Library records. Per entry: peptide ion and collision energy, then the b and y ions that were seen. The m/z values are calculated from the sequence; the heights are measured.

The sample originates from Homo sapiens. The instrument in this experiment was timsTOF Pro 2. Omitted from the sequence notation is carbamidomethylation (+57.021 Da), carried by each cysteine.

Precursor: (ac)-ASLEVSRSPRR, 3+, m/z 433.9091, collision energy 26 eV
336.207  48 = y5(2+); 428.273  83 = y3; 429.257  100 = y7(2+); 485.254  58 = b9(2+); 493.778  77 = y8(2+)
515.305  56 = y4; 550.320  65 = y9(2+); 593.836  42 = y10(2+)

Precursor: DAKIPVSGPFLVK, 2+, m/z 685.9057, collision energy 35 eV
315.166  53 = b3; 359.265  23 = y3; 428.250  100 = b4; 506.334  37 = y4; 603.386  60 = y5
660.408  22 = y6; 943.561  85 = y9; 1012.546  24 = b10; 1056.645  38 = y10

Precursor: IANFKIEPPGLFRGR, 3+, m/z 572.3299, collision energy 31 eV
232.140  24 = y2; 299.171  35 = b3; 353.211  22 = y6(2+); 401.738  7 = y7(2+); 446.240  19 = b4
450.264  100 = y8(2+); 505.787  59 = b9(2+); 514.785  37 = y9(2+); 535.310  18 = y4; 571.327  75 = y10(2+)
574.335  14 = b5; 635.375  50 = y11(2+); 648.394  33 = y5; 687.419  15 = b6; 708.909  17 = y12(2+)
742.425  8 = b13(2+); 765.931  37 = y13(2+); 801.449  28 = y14(2+); 802.468  21 = y7; 816.461  32 = b7
899.521  31 = y8; 1028.564  16 = y9; 1141.648  32 = y10; 1269.743  15 = y11

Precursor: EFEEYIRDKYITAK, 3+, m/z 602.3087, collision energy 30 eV
319.198  63 = y3; 432.282  50 = y4; 497.788  57 = y8(2+); 554.330  100 = y9(2+); 595.345  73 = y5
635.861  99 = y10(2+); 700.383  91 = y11(2+); 764.904  57 = y12(2+); 829.907  40 = b13(2+); 838.438  50 = y13(2+)
838.467  81 = y7

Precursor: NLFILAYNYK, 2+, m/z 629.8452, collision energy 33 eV
310.176  61 = y2; 375.203  84 = b3; 424.219  98 = y3; 488.287  38 = b4; 587.282  74 = y4
601.371  36 = b5; 658.320  66 = y5; 771.404  43 = y6; 884.488  100 = y7; 1031.556  18 = y8

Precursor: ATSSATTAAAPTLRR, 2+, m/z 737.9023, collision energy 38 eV
331.220  47 = y2; 418.193  100 = b5; 642.405  83 = y5; 713.442  50 = y6; 784.479  80 = y7
855.516  34 = y8; 1128.648  66 = y11; 1300.686  44 = b14; 1302.712  31 = y13

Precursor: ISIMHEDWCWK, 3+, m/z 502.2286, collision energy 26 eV
333.192  33 = y2; 493.223  36 = y3; 530.719  63 = y7(2+); 596.239  52 = y8(2+); 652.781  79 = y9(2+)
679.302  91 = y4; 696.297  100 = y10(2+); 794.329  52 = y5; 923.372  39 = y6; 1060.431  53 = y7
1191.471  52 = y8

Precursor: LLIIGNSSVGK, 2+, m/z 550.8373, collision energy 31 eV
340.259  100 = b3; 453.344  69 = b4; 477.267  96 = y5; 591.310  32 = y6; 648.331  81 = y7
761.415  64 = y8; 874.499  34 = y9; 987.583  14 = y10

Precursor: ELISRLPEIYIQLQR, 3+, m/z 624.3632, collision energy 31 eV
243.134  34 = b2; 303.178  26 = y2; 416.262  83 = y3; 526.311  84 = b9(2+); 544.320  100 = y4
599.351  30 = b5; 657.404  100 = y5; 712.435  12 = b6; 758.436  50 = y12(2+); 809.488  20 = b7
814.978  46 = y13(2+); 820.468  52 = y6; 871.520  39 = y14(2+); 933.552  11 = y7; 938.531  46 = b8
1051.615  48 = b9; 1062.594  38 = y8; 1159.647  22 = y9; 1214.678  35 = b10

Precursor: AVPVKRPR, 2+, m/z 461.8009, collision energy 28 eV
428.273  24 = y3; 556.368  45 = y4; 651.430  26 = b6; 655.436  62 = y5; 752.489  100 = y6
851.557  7 = y7